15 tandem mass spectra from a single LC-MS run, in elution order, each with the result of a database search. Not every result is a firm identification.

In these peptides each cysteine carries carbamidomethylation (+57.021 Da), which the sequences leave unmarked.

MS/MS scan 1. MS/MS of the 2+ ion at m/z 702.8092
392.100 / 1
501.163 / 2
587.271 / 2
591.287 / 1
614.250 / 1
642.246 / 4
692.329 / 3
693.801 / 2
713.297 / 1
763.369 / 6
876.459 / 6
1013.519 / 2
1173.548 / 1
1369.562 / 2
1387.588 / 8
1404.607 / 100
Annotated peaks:
  591.287 y5
  692.329 y6
  763.369 y7
  876.459 y8
  1013.519 y9
  1173.548 y10
  587.271 y10++
  392.100 b3
  642.246 b5
  713.297 b6
  614.250 a5
  693.801 p-H2O++
  1404.607 p
Candidate peptides: {"CACHLATGDMLR": "99%"}
Modifications: only the fixed ones; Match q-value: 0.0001; Taxon: Periconia digitata; Observed mass: 1403.604 Da; Order not fixed by the main ion series: C1-A2, G8-R12

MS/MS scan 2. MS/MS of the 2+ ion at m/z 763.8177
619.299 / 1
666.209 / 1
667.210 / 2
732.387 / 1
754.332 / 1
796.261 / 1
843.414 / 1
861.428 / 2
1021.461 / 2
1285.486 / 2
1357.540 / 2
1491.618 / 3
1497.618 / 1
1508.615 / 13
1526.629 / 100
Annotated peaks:
  619.299 y5
  732.387 y6
  861.428 y7
  1285.486 y11
  666.209 b7
  843.414 y7-H2O
  1526.629 p
Candidate peptides: {"AVAGADQELSVEER, carrying an iron(III) ion in place of three protons (+52.911 Da) at an undetermined site": "40%", "other": "60%"}
Observed mass: 1525.621 Da

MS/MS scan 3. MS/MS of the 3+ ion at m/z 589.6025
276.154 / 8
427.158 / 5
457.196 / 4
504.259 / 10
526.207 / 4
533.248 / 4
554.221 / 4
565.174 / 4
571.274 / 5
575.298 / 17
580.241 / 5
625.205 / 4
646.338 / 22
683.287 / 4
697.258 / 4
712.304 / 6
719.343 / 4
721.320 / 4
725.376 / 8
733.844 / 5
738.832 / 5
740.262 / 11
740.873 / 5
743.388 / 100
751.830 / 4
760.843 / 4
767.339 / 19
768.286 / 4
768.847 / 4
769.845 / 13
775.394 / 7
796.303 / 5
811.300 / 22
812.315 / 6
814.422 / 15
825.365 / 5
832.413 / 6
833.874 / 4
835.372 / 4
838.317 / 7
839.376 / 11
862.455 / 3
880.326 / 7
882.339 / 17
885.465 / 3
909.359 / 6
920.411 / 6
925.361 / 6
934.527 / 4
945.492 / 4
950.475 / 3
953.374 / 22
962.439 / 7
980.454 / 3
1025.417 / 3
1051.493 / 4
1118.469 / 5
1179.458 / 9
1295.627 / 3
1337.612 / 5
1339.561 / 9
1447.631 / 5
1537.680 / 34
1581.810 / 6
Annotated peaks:
  276.154 y2
  504.259 y4
  575.298 y5
  646.338 y6
  743.388 y7
  814.422 y8
  885.465 y9
  769.845 y16++
  740.262 b7
  811.300 b8
  882.339 b9
  953.374 b10
  725.376 y7-H2O
  760.843 y16-H2O++
  825.365 y17-H2O++
Candidate peptides: {"VEAETDAAAAAPAAVEEK with an aluminium ion in place of three protons (+23.958 Da); the site is not settled": "90%"}
Taxon: Periconia digitata; Observed mass: 1765.786 Da

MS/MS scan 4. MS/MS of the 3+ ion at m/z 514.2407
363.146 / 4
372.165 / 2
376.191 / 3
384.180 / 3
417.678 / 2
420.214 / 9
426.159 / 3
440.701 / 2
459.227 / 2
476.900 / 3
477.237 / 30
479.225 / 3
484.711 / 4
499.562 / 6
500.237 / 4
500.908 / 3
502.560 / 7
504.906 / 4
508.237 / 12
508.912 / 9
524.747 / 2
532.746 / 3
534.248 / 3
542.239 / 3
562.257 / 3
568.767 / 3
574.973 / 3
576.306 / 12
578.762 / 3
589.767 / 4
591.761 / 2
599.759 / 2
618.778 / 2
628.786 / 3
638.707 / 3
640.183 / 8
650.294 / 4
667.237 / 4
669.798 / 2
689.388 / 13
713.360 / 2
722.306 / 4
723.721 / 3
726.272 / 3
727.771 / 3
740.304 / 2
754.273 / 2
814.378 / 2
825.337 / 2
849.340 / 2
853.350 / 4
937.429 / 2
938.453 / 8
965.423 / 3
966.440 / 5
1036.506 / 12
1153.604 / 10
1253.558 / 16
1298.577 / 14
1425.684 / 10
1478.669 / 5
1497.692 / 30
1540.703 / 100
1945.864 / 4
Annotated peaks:
  420.214 y4
  477.237 y5
  576.306 y6
  689.388 y7
  599.759 y11++
  1425.684 y13
  713.360 y13++
  640.183 b5
  965.423 b8
  532.746 b9++
  589.767 b11++
  459.227 y5-H2O
  508.237 p-H2O+++
  1540.703 p
Candidate peptides: {"DKVDEIVLVGGSTR with an iron(III) ion in place of three protons (+52.911 Da); the site is not settled": "90%"}
Taxon: Periconia digitata; Observed mass: 1539.700 Da

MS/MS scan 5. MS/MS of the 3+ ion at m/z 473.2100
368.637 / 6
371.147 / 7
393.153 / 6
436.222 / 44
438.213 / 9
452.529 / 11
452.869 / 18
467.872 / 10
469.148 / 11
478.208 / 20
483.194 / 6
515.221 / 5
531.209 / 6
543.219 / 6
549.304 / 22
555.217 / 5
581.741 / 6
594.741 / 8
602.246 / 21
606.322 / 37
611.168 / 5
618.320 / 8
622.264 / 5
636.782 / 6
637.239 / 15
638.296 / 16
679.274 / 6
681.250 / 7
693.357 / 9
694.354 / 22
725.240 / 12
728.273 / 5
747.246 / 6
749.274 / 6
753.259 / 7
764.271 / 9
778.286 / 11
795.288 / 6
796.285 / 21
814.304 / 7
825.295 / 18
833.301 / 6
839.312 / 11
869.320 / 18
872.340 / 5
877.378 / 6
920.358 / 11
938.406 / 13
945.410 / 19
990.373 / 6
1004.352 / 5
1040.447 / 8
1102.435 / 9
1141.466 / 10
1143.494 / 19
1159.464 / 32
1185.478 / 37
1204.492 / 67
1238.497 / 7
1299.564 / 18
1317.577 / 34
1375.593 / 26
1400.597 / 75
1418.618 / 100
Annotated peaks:
  436.222 y4
  549.304 y5
  606.322 y6
  693.357 y7
  1102.435 y10
  602.246 y11++
  869.320 b8
  1185.478 y11-H2O
Candidate peptides: {"TLTIQDSGIGMTK with an iron(III) ion in place of three protons (+52.911 Da); the site is not settled": "90%"}
Taxon: Periconia digitata; Observed mass: 1416.608 Da

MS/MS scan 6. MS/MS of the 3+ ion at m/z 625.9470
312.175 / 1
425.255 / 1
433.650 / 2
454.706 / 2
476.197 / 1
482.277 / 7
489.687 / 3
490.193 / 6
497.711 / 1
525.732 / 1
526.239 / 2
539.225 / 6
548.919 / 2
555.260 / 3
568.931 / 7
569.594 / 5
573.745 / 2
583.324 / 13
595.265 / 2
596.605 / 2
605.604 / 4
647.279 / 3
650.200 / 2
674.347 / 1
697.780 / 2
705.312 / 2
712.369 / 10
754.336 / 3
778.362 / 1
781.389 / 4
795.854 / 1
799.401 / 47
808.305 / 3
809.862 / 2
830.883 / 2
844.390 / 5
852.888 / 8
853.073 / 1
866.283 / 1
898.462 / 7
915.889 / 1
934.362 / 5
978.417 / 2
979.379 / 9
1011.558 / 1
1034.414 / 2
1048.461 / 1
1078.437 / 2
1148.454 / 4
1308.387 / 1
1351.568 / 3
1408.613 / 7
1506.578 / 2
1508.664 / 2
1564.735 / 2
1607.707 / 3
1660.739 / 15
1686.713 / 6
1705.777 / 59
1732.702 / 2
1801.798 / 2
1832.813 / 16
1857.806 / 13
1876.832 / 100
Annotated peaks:
  312.175 y2
  425.255 y3
  482.277 y4
  583.324 y5
  712.369 y6
  799.401 y7
  898.462 y8
  1011.558 y9
  1607.707 y14
  852.888 y15++
  781.389 y7-H2O
  795.854 y14-NH3++
  1801.798 y16-NH3
Candidate peptides: {"GNPTVEVDLVSETGLHR and an iron(III) ion in place of three protons (+52.911 Da), position not fixed by the fragments": "90%"}
Taxon: Periconia digitata; Observed mass: 1874.819 Da

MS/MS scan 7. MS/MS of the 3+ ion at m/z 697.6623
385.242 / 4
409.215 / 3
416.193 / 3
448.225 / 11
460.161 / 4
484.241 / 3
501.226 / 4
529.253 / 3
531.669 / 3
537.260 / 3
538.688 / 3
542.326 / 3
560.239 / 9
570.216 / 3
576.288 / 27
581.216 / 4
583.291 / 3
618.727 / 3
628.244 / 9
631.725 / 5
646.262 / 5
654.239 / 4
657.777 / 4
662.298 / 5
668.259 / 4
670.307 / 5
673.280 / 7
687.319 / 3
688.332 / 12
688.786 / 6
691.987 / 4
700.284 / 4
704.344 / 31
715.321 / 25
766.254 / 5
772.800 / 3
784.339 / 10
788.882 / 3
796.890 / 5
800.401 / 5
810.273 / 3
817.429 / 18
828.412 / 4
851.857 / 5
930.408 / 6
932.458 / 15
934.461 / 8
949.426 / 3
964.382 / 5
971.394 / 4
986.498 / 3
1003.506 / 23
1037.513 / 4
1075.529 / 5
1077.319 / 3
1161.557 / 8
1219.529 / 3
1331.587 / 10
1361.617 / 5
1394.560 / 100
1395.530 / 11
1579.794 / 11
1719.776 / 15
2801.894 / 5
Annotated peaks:
  448.225 y3
  576.288 y4
  704.344 y5
  817.429 y6
  409.215 y6++
  932.458 y7
  1161.557 y10
  1719.776 y15
  501.226 b5
  715.321 b7
  930.408 b9
  687.319 y5-NH3
  800.401 y6-NH3
  529.253 y9-NH3++
  784.339 b8-H2O
  691.987 p-NH3+++
Candidate peptides: {"GNSLEDVSQSAADIQQICR": "99%"}
Modifications: only the fixed ones; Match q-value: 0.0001; Taxon: Periconia digitata; Observed mass: 2089.965 Da; Order not fixed by the main ion series: G1-L4, D6-V7, S8-Q9, S10-A12, I17-R19

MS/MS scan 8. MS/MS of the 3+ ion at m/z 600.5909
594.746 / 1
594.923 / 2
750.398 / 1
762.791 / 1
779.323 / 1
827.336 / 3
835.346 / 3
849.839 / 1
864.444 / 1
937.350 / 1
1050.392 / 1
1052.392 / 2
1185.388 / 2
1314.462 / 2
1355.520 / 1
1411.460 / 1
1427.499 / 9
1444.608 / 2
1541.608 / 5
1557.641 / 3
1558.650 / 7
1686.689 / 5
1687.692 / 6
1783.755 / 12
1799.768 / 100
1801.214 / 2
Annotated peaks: -
Candidate peptides: not identified
Observed mass: 1798.751 Da

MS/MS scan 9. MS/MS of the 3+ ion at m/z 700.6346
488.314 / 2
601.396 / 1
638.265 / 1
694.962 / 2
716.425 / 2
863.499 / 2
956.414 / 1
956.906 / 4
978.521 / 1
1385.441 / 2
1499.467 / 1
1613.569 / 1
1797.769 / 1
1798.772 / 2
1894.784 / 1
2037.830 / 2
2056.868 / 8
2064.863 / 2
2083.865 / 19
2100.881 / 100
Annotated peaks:
  488.314 y4
  601.396 y5
  716.425 y6
  863.499 y7
  978.521 y8
  1797.769 y16
  956.414 y17++
  1499.467 b14
  1894.784 y17-NH3
  694.962 p-NH3+++
  1798.772 y16 iso1
Candidate peptides: {"STNGDTHLGGEDFDITLVR with an iron(III) ion in place of three protons (+52.911 Da) (unlocalised)": "40%", "other": "60%"}
Observed mass: 2098.882 Da

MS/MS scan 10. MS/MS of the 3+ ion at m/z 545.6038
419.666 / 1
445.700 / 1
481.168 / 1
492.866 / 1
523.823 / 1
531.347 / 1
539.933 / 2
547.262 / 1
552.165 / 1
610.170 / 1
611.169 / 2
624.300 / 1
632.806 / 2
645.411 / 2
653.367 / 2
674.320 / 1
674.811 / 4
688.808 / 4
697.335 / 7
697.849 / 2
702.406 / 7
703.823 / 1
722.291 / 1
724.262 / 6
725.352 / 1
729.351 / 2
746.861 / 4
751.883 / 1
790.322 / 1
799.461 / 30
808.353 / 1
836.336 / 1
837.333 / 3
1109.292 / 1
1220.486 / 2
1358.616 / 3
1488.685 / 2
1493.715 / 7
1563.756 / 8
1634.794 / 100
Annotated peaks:
  531.347 y5
  702.406 y8
  799.461 y9
  632.806 y13++
  697.335 y14++
  746.861 y15++
  1563.756 y16
  610.170 b6
  836.336 b8
  1488.685 b16
  624.300 y13-NH3++
  688.808 y14-NH3++
  539.933 p-NH3+++
  1634.794 p
Candidate peptides: {"AAVEEGILPGGGTGLLK plus an iron(III) ion in place of three protons (+52.911 Da), site not determined": "90%"}
Taxon: Periconia digitata; Observed mass: 1633.790 Da

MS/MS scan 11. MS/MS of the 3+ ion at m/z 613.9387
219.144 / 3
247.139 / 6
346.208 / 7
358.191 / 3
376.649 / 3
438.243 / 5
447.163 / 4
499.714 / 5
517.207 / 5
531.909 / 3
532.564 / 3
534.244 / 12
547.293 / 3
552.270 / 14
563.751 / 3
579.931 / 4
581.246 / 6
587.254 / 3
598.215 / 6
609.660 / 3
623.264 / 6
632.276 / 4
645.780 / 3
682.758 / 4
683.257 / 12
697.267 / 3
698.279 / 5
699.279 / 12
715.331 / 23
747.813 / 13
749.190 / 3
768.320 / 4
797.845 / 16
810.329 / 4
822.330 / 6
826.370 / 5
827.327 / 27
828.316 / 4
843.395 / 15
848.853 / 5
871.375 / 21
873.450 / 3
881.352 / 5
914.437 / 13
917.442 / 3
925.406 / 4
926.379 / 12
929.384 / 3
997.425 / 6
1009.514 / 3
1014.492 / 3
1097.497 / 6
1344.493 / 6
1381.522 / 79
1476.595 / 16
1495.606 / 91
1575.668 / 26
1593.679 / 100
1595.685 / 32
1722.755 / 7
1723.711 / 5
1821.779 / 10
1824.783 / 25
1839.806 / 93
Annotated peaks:
  438.243 y4
  552.270 y5
  715.331 y6
  843.395 y7
  914.437 y8
  1381.522 y12
  747.813 y13++
  1593.679 y14
  346.208 b3
  698.279 b6
  827.327 b7
  926.379 b8
  997.425 b9
  826.370 y7-NH3
  682.758 y12-NH3++
  1476.595 y13-H2O
  1575.668 y14-H2O
  1722.755 y15-H2O
  1723.711 y15-NH3
  1839.806 p
Candidate peptides: {"VFVLGEEVAQYNGAYK with an iron(III) ion in place of three protons (+52.911 Da) (unlocalised)": "90%"}
Taxon: Periconia digitata; Observed mass: 1838.794 Da

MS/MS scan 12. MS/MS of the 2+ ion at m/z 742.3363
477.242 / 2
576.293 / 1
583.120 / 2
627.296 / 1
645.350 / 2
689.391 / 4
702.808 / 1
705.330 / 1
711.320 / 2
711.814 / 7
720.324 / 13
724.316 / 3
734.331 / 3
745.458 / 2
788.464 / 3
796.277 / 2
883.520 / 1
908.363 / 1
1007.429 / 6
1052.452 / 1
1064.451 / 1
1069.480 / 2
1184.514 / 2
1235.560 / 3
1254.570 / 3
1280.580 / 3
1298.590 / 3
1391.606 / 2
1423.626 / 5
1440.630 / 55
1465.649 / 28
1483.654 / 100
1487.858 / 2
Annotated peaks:
  477.242 y5
  689.391 y7
  788.464 y8
  1069.480 y10
  1184.514 y11
  583.120 b5
  908.363 b8
  1007.429 b9
  1064.451 b10
  1052.452 y10-NH3
  1280.580 y12-NH3
  1483.654 p
Candidate peptides: {"ADIDDIVLVGGSTR with an iron(III) ion in place of three protons (+52.911 Da); the site is not settled": "40%", "other": "60%"}
Observed mass: 1482.658 Da

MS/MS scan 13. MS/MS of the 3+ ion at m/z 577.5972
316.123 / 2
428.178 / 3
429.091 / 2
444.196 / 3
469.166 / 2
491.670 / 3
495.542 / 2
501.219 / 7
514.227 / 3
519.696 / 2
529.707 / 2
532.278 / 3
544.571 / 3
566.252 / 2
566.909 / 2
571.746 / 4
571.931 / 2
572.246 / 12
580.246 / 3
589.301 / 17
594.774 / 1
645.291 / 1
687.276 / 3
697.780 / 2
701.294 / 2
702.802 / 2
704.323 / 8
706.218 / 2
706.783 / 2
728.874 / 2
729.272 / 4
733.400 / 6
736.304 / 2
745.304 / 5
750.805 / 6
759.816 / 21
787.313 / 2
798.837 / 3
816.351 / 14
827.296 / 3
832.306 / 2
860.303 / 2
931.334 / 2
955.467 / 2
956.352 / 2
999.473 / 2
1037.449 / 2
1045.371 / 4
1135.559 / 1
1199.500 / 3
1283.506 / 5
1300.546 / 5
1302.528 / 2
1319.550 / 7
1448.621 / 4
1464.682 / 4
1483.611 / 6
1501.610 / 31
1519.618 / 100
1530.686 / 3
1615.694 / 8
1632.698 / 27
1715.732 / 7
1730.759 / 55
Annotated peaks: -
Candidate peptides: unknown
Observed mass: 1729.770 Da

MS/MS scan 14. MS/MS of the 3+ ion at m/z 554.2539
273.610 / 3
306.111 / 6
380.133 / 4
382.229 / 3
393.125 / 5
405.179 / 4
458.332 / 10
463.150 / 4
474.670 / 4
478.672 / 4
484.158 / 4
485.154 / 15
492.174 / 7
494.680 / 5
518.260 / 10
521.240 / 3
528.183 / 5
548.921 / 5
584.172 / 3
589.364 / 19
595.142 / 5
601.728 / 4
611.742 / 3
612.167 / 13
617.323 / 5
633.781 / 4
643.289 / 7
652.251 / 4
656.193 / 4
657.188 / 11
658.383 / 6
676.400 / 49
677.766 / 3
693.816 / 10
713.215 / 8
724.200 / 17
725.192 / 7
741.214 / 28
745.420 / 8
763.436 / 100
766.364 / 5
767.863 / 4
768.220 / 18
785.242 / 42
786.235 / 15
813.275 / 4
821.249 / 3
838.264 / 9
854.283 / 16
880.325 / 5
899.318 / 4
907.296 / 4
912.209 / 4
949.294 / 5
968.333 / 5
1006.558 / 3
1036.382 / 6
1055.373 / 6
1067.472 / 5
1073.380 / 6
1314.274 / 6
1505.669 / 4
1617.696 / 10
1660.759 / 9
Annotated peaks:
  458.332 y4
  589.364 y5
  676.400 y6
  763.436 y7
  382.229 y7++
  656.193 b5
  785.242 b6
  658.383 y6-H2O
  745.420 y7-H2O
  633.781 y11-H2O++
  768.220 b6-NH3
  968.333 b8-NH3
  1055.373 b9-NH3
  306.111 int(SSM)
  405.179 int(SSMV)
Candidate peptides: {"QFTPEEISSMVLVK with an iron(III) ion in place of three protons (+52.911 Da) (unlocalised)": "40%", "other": "60%"}
Observed mass: 1659.740 Da

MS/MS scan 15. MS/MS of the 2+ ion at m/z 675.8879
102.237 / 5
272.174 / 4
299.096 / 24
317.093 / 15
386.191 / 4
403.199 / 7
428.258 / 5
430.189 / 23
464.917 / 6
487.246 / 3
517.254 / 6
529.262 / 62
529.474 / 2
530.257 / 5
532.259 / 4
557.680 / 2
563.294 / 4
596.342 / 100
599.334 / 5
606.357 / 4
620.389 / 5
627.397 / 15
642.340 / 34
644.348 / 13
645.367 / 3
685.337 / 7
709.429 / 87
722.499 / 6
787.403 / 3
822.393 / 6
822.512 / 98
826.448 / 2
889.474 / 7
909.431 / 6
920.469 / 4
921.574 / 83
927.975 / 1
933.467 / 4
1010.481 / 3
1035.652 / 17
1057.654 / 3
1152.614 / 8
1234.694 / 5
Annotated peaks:
  428.258 y4
  596.342 y6
  709.429 y7
  822.512 y8
  921.574 y9
  430.189 b4
  529.262 b5
  642.340 b6
  299.096 b3-H2O
Candidate peptides: {"(+43.01)-GSEIVLIPAGVPR": "85%", "other": "15%"}
Modifications: carbamylation on the N-terminus; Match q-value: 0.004; Taxon: Periconia digitata; Observed mass: 1349.761 Da; Order not fixed by the main ion series: G1-I4, P8-A9, G10-R13

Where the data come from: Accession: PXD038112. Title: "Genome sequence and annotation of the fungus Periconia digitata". Species sampled: Periconia digitata. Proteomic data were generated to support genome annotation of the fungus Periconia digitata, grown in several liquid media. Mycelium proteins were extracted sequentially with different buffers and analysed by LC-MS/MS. Recorded for this sample: strain: Y3 (CNCM I-4278); material: mycelium. enzyme=trypsin. The instrument was timsTOF Pro.